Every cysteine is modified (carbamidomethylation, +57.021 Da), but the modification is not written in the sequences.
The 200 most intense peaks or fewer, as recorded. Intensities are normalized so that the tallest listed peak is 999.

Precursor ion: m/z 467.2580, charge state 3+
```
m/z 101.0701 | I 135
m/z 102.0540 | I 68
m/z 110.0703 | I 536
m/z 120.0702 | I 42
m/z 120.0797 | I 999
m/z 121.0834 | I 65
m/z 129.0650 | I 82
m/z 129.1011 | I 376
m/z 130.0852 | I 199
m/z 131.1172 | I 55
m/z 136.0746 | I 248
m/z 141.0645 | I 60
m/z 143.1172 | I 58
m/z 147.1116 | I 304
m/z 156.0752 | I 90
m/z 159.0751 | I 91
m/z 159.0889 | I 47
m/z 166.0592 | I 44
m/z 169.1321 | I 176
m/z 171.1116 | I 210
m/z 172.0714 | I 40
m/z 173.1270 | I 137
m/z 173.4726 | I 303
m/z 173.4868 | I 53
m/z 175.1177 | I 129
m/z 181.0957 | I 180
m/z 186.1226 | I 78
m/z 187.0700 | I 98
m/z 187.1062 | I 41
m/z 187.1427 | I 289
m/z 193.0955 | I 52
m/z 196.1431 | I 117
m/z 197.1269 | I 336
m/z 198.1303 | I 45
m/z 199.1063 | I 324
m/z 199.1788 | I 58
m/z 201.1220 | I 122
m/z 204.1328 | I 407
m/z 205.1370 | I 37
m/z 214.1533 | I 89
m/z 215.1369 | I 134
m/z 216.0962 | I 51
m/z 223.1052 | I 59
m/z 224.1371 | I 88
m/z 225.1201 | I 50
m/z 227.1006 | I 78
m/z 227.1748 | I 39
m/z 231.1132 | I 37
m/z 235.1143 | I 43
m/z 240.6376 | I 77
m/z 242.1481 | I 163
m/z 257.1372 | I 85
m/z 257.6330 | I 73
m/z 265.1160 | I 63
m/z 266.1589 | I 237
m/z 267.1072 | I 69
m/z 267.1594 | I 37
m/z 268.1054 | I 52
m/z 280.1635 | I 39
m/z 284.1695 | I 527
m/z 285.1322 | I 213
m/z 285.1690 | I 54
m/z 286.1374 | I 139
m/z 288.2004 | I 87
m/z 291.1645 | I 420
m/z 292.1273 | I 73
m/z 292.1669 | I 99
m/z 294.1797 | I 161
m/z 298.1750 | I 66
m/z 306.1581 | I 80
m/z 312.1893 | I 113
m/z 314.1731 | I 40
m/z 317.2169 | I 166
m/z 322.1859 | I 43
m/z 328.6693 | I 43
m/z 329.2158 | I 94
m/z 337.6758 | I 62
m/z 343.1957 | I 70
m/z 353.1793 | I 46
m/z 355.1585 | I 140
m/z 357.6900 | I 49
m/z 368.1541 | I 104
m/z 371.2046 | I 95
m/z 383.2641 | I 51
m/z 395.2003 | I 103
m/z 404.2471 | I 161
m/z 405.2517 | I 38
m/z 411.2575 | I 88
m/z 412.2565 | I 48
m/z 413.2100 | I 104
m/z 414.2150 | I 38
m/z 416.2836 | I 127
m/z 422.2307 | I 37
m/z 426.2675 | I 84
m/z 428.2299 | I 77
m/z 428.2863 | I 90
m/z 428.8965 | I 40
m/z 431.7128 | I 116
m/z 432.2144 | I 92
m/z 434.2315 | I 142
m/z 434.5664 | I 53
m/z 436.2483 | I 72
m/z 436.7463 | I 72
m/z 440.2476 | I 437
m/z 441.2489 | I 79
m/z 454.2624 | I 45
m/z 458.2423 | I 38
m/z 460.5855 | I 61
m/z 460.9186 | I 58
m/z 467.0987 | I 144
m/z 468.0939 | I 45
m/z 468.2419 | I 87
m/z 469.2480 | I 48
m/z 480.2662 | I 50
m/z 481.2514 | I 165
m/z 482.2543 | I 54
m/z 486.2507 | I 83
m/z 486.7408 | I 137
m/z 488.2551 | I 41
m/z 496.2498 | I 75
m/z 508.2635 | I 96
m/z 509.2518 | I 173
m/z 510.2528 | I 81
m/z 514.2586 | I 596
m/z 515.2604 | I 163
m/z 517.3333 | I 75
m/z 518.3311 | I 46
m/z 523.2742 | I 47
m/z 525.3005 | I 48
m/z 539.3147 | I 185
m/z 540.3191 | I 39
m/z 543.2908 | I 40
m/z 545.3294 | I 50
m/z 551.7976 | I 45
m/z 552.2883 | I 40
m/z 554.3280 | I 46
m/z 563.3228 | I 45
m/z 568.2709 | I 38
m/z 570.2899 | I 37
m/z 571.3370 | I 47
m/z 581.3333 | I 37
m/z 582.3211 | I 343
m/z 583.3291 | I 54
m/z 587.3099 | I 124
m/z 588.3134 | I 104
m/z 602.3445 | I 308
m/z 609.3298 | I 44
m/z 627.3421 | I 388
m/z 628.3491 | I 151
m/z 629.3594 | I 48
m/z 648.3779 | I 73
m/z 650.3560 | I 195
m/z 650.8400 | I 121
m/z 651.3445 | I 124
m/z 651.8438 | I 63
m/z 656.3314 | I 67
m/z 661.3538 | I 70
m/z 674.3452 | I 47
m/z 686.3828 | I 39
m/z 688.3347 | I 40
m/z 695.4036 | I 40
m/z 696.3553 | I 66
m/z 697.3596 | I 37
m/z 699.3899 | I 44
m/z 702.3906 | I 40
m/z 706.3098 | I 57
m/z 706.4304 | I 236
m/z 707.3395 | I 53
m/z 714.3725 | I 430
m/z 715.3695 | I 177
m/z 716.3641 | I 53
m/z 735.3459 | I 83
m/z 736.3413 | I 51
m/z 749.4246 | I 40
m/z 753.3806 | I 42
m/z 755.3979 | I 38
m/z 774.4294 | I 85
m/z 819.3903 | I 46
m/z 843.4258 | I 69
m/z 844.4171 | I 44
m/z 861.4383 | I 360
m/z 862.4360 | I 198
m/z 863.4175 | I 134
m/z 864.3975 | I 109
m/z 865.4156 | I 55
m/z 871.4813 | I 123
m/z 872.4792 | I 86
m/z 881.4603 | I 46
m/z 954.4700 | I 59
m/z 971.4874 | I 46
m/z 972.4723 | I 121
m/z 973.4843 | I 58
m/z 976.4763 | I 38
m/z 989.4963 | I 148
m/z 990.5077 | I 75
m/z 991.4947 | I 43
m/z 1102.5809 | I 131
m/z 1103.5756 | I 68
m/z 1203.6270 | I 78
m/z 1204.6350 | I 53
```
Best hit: VPTLQFSLTEHK (prob. 0.99)
Modified residues: none; Formula: C64H102N16O19; Calculated mass: 1398.7507 Da; Backbone bonds with an ion: 11 of 11; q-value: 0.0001; Protein match: Collagen alpha-6(VI) chain (H4Q32_017381, A0ABQ8LZM1); Position in protein: 595-606; Species: Labeo rohita; Observed mass: 1398.752 Da
Fragment annotation:
120.08 F immonium
514.26 y4
110.07 H immonium
284.17 y2
440.25 internal PTLQ
714.37 y6
627.34 y5
129.10 y1-H2O
861.44 y7
197.13 b2
147.11 y1
266.16 y2-H2O
130.09 y1-NH3
862.44 y7 iso1
539.31 b5
715.37 y6 iso1
169.13 a2
515.26 y4 iso1
294.18 internal PTL-H2O
628.35 y5 iso1
989.50 y8
434.23 y11^3+
486.74 y8-NH3^2+
101.07 Q immonium
1102.58 y9
587.31 internal PTLQF
651.34 y11^2+ iso1
650.84 y11^2+
972.47 y8-NH3
312.19 internal PTL
368.15 internal TEH
413.21 y3
395.20 y3-H2O
411.26 b4
486.25 y8-H2O^2+
441.25 internal PTLQ iso1
1203.63 y10
990.51 y8 iso1
496.25 y4-H2O
257.63 y4^2+
343.20 internal TLQ
843.43 y7-H2O
102.05 E immonium
1103.58 y9 iso1
298.18 b3
696.36 y6-H2O
121.08 F immonium iso1
651.84 y11^2+ iso2
973.48 y8-NH3 iso1
434.57 y11^3+ iso1
1204.64 y10 iso1
383.26 a4
357.69 y6^2+
674.35 internal PTLQFS
971.49 y8-H2O
551.80 y9^2+
198.13 b2 iso1
844.42 y7-NH3
609.33 y5-H2O
314.17 y5^2+
686.38 b6
280.16 b3-H2O
540.32 b5 iso1
414.22 y3 iso1
755.40 b7-H2O
267.16 y2-H2O iso1
697.36 y6-H2O iso1
Likely co-fragmented peptide: QLFHPEQLISGK (3+), giving y2 204.13, b2 242.15, y3 291.16, y4 404.25, y5 517.33, y7 774.43, y8 871.48

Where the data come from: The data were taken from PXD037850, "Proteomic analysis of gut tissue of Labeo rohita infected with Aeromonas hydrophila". The sample was obtained from Labeo rohita. Recorded for this sample: material: intestine tissue; treatment: vehicle (PBS injection); time: 48 hours post infection. enzyme=trypsin. These are HCD spectra acquired on Orbitrap Fusion.